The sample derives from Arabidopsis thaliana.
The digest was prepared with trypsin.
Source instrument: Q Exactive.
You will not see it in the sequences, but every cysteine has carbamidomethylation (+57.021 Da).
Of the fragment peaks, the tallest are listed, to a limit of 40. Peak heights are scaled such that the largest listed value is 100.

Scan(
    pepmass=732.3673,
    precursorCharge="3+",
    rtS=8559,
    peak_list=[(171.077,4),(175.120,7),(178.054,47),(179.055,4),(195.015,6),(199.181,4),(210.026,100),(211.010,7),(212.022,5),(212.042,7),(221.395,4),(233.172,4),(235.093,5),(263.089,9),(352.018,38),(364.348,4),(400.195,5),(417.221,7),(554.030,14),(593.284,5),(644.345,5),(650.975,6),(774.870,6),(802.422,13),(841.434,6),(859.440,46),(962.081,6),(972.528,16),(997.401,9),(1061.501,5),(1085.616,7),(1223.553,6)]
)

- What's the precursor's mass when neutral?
  2194.080 Da, the result of (m/z minus 1.00728) times 3.

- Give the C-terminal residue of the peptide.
  It is arginine (R).

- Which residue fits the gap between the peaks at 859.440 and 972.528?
  The spacing of 113.088 matches leucine or isoleucine (L/I), whose residue mass is 113.084.

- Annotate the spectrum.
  [(859.440, "y8"), (972.528, "y9"), (802.422, "y7"), (997.401, "b8"), (263.089, "b2"), (175.120, "y1"), (417.221, "y3"), (1085.616, "y10"), (841.434, "y8-H2O"), (1223.553, "b10"), (644.345, "y5"), (400.195, "y3-NH3"), (235.093, "a2")]

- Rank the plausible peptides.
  {"MMIVDDEYIIIGSANINQR": 0.99}

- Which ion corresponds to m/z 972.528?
  The annotation at m/z 972.528 is y9, which stands for the last 9 residues (IGSANINQR), charge 1+.

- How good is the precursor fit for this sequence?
  The calculated value is m/z 732.3660, and the resulting error is +1.8 ppm.

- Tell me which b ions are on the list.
  b2, b8 and b10.